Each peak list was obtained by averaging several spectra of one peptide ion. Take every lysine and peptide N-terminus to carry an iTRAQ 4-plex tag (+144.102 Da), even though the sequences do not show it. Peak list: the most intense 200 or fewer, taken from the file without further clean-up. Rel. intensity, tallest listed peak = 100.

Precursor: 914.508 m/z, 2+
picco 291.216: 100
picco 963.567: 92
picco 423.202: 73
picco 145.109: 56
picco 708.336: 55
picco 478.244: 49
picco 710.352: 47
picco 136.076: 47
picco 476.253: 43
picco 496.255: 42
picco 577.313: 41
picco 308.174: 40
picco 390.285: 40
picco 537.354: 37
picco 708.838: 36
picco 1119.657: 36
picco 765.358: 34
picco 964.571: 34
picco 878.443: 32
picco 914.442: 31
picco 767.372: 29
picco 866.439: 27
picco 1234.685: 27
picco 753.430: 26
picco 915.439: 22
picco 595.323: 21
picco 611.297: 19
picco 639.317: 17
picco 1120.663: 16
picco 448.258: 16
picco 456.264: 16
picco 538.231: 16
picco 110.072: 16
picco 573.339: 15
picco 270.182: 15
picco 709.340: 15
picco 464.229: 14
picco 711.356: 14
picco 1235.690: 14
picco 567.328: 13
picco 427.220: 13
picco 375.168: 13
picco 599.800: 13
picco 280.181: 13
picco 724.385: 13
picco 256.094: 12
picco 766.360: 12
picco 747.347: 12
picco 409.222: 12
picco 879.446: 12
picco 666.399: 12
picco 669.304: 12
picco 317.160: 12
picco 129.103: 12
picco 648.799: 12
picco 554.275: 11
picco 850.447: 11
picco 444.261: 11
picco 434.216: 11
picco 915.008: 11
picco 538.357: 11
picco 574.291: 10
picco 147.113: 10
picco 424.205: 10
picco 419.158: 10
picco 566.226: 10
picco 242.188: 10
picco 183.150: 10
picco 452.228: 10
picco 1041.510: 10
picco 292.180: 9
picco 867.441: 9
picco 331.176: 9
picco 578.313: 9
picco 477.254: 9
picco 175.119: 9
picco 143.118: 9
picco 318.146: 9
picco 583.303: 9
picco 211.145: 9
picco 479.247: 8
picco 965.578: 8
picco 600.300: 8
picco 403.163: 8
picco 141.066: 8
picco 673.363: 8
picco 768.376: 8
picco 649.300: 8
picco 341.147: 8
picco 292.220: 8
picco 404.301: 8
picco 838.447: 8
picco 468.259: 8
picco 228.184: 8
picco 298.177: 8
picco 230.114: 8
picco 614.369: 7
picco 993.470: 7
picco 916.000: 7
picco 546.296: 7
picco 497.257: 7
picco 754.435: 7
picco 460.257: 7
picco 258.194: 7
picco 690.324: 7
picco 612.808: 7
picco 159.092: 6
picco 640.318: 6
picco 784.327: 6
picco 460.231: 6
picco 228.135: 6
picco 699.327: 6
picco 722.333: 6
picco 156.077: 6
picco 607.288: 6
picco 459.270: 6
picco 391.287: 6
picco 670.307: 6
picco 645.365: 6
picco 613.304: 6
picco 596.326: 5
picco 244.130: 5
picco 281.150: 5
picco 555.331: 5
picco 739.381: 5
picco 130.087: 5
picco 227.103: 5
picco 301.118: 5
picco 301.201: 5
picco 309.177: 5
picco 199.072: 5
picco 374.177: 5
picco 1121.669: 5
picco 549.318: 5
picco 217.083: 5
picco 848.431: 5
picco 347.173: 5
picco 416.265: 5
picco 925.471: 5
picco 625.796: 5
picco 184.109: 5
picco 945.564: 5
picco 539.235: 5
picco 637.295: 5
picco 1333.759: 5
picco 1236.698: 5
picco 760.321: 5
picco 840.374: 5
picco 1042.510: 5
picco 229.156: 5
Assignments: 291.216 y1 +K, 390.285 y2 +V, 537.354 y3 +F, 666.399 y4 +E, 753.430 y5 +S, 963.567 y7 +PL, 1119.657 y9 +GV, 308.174 b1 +Y, 409.222 b2 +T, 496.255 b3 +S, 595.323 b4 +V, 945.564 y7-H2O, 478.244 b3-H2O, 577.313 b4-H2O, 848.431 b7-NH3, 280.181 a1, 468.259 a3, 567.328 a4, 298.177 int. PLS, 427.220 int. PLSE, 574.291 int. PLSEF, 673.363 int. PLSEFV, 136.076 immonium Y, 145.109 whole tag, 292.220 y1 13C, 309.177 b1 13C, 391.287 y2 13C, 479.247 b3-H2O 13C, 497.257 b3 13C, 538.357 y3 13C, 578.313 b4-H2O 13C, 596.326 b4 13C, 754.435 y5 13C, 964.571 y7 13C, 965.578 y7 13C2, 1120.663 y9 13C, 1121.669 y9 13C2
Leading candidate: YTSVNGVPLSEFVK
P(correct): 99%
Theoretical neutral mass: 1827.0022 Da
Bond coverage: 11 of 13

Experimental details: The sample originates from Plasmodium falciparum. Fragmentation method: HCD.